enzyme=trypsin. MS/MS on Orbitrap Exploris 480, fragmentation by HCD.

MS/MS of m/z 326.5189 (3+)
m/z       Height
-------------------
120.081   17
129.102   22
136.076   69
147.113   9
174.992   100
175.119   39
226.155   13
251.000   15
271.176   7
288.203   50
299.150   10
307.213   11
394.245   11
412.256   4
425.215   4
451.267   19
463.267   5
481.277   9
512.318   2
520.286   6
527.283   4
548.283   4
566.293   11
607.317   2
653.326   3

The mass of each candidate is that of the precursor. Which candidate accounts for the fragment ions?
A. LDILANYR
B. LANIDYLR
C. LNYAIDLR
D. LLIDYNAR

Option B, LANIDYLR. The b and y ion matches total 1 for A, 6 for B, 2 for C and 1 for D.

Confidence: confident, 99%
Interpreted peaks: 136.076 immonium Y | 175.119 y1 | 271.176 a3 | 288.203 y2 | 394.245 b4-18 | 412.256 b4 | 451.267 y3 | 527.283 b5 | 548.283 y4-18 | 566.293 y4